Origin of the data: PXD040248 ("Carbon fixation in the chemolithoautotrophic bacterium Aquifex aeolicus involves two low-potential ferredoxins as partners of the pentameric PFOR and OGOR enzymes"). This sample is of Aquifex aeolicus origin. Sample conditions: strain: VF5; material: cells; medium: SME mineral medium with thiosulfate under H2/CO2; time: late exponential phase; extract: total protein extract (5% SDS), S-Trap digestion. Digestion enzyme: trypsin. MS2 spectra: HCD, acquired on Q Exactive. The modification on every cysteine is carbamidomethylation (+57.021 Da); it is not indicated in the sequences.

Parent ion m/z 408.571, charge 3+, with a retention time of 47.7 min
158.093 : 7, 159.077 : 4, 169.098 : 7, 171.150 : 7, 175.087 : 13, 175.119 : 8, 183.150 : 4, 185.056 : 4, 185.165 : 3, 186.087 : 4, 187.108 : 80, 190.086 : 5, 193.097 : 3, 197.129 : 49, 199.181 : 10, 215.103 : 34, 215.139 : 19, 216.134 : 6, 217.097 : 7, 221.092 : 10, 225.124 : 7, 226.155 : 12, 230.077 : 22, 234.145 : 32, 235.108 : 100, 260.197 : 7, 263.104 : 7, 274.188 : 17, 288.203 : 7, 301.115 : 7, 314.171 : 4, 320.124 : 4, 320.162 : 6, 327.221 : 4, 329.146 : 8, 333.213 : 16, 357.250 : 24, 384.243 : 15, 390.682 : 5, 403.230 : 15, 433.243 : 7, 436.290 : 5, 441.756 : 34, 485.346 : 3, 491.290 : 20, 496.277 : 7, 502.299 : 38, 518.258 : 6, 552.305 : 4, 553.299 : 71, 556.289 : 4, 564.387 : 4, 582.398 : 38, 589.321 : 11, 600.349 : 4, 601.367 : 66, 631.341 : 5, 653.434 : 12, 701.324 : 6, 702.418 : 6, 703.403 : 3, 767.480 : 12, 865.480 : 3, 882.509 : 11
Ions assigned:
y2	260.197
y3	357.250
y4	485.346
y5	582.398
y6	653.434
y6++	327.221
y7	767.480
y7++	384.243
y8	882.509
y8++	441.756
y9++	491.290
y8-NH3	865.480
y8-NH3++	433.243
b2-H2O	225.124
a2	215.139
int DNA	301.115
int VDN	329.146
int PKPI	436.290
Proposed sequence: ELVDNAPKPIK
Confidence: 99%
Competing matches: none
Monoisotopic mass: 1222.6921 Da; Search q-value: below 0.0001; Source protein: Large ribosomal subunit protein bL12 (rplL, P0A466); Residues: 93-103; Precursor neutral mass: 1222.691 Da
Further peaks fit a co-eluting peptide: DVVVEVR (2+), giving y1 175.119, b2 215.103, y2 274.188, b3 314.171, y3 403.230, y4 502.299, y5 601.367